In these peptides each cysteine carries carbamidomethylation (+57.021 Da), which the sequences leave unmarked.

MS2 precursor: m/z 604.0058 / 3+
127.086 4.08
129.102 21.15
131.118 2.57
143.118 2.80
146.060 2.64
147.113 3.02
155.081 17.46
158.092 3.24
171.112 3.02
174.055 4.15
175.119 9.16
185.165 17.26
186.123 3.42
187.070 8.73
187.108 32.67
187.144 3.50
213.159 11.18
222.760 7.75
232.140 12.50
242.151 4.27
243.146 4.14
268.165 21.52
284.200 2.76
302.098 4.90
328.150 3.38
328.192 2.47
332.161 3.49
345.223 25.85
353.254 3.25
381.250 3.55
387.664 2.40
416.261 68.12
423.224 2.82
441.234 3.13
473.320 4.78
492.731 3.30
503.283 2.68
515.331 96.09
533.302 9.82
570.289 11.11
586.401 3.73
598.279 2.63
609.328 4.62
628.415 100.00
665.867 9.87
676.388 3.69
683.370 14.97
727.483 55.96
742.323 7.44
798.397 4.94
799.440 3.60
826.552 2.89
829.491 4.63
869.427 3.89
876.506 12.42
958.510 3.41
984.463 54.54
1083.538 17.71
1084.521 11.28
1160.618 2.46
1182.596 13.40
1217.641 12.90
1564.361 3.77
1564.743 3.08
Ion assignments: 143.12 [VA-28 internal], 158.09 [y1-17], 171.11 [VA internal], 175.12 [y1], 185.17 [VL-28 internal], 186.12 [GK internal], 187.07 [DA internal], 213.16 [VL internal], 232.14 [y2], 242.15 [AIG internal], 243.15 [b3], 302.10 [DAD internal], 328.15 [PET internal], 345.22 [y3], 416.26 [y4], 441.23 [PETI internal], 492.73 [b10^2], 515.33 [y5], 570.29 [b6], 628.42 [y6], 683.37 [b7], 727.48 [y7], 798.40 [b8], 826.55 [y8], 869.43 [b9], 984.46 [b10], 1083.54 [b11], 1182.60 [b12]
Proposed peptides:
  GGKPETIDADVVLVAIGR: secure
Calculated monoisotopic mass: 1808.9996 Da
Explained intensity: 69%
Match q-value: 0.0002
Source protein: Dihydrolipoyl dehydrogenase (BJF96_g10033, A0A2J8D0L6)
Protein positions: 298-315
Stretches of unproven order: G1-K3, P4-T6

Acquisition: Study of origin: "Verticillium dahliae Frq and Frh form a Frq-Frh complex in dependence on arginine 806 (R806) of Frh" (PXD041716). The sample derives from Verticillium dahliae JR2. The peptides come from proteins digested with trypsin. Recorded on Q Exactive HF. Charge deconvolution was applied to those fragments whose charge was readable.